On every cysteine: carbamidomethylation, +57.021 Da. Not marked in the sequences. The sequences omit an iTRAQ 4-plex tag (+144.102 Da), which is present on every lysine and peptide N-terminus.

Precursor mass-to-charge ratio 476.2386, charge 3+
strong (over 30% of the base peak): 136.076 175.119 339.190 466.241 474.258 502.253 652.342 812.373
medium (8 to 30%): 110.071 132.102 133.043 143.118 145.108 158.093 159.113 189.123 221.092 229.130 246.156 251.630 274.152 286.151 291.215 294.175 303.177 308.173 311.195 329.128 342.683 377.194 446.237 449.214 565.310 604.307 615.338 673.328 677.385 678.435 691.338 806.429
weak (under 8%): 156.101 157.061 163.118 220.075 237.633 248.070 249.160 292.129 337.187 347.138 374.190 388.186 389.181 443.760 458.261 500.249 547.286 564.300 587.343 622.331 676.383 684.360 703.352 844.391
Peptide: GHYLCSVYGAR
Reliability: 99%
Calculated monoisotopic mass: 1425.6945 Da; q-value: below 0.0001; Organism: Mus musculus; Stretches of unproven order: G1-H2
Fragment ions: 110.071 (immonium H), 133.043 (immonium C(cam)), 136.076 (immonium Y), 145.108 (whole tag), 158.093 (y1-NH3), 175.119 (y1), 220.075 (int(CS-CO)), 221.092 (int(YG)), 229.130 (y2-NH3), 246.156 (y2), 248.070 (int(CS)), 251.630 (b3++), 286.151 (y3-NH3), 292.129 (int(YGA)), 303.177 (y3), 308.173 (b4++), 311.195 (a2), 329.128 (int(CSV-H2O)), 339.190 (b2), 347.138 (int(CSV)), 388.186 (b5++), 449.214 (y4-NH3), 466.241 (y4), 474.258 (a3), 502.253 (b3), 565.310 (y5), 587.343 (a4), 615.338 (b4), 652.342 (y6), 812.373 (y7), 844.391 (b6-H2O)

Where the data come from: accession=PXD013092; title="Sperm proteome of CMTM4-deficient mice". The specimen is from Mus musculus. Recorded for this sample: material: sperm; itraq mix: Cmtm4 knockout and wild type. Digest: trypsin. Analysis was carried out on Q Exactive.